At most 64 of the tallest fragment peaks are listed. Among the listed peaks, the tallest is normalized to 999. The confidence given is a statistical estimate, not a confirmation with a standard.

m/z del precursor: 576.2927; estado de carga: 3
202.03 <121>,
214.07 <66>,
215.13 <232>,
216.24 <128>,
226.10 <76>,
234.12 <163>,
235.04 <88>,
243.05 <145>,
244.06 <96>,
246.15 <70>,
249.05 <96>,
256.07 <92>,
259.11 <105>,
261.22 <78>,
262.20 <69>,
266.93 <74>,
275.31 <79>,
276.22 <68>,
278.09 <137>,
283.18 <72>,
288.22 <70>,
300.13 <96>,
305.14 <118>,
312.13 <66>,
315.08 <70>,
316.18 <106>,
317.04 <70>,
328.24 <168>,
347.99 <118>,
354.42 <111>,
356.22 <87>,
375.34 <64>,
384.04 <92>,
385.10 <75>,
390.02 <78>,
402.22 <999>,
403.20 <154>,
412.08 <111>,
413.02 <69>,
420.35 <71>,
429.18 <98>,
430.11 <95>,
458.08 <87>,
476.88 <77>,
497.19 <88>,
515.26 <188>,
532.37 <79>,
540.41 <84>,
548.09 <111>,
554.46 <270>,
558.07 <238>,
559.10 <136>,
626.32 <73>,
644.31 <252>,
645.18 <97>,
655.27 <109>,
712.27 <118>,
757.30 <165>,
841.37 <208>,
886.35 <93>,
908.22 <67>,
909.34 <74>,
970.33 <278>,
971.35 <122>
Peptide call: GRN(+0.98)PQTGEEIEIPASK
Estimated confidence: 0.60
Other contenders: GRNPQ(+0.98)TGEEIEIPASK (0.25)
Species: Bacillus subtilis | Observed mass: 1725.856 Da
Annotation (first sequence):
202.03 <121> [none],
214.07 <66> [b2],
215.13 <232> [none],
216.24 <128> [none],
226.10 <76> [none],
234.12 <163> [y2],
235.04 <88> [none],
243.05 <145> [none],
244.06 <96> [none],
246.15 <70> [none],
249.05 <96> [none],
256.07 <92> [none],
259.11 <105> [none],
261.22 <78> [none],
262.20 <69> [none],
266.93 <74> [none],
275.31 <79> [none],
276.22 <68> [none],
278.09 <137> [none],
283.18 <72> [none],
288.22 <70> [none],
300.13 <96> [none],
305.14 <118> [y3],
312.13 <66> [b3-NH3],
315.08 <70> [none],
316.18 <106> [none],
317.04 <70> [none],
328.24 <168> [b6 2+],
347.99 <118> [none],
354.42 <111> [none],
356.22 <87> [none],
375.34 <64> [none],
384.04 <92> [none],
385.10 <75> [none],
390.02 <78> [none],
402.22 <999> [y4],
403.20 <154> [y4 isotope],
412.08 <111> [none],
413.02 <69> [none],
420.35 <71> [none],
429.18 <98> [none],
430.11 <95> [none],
458.08 <87> [none],
476.88 <77> [none],
497.19 <88> [none],
515.26 <188> [y5],
532.37 <79> [none],
540.41 <84> [none],
548.09 <111> [none],
554.46 <270> [none],
558.07 <238> [none],
559.10 <136> [none],
626.32 <73> [y6-H2O],
644.31 <252> [y6],
645.18 <97> [y6 isotope],
655.27 <109> [b6],
712.27 <118> [b7],
757.30 <165> [y14 2+ or y7],
841.37 <208> [b8],
886.35 <93> [y8],
908.22 <67> [none],
909.34 <74> [none],
970.33 <278> [b9],
971.35 <122> [b9 isotope]

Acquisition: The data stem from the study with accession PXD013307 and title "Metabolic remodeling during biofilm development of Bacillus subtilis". This sample is of Bacillus subtilis subsp. subtilis NCIB 3610 = ATCC 6051 = DSM 10 origin. Sample conditions: strain: NCIB 3610; material: pellicle biofilm cells; time: 28 h. The proteins were cleaved with trypsin. How were the ions fragmented? By HCD. Fragment m/z values are accurate only to about 0.5.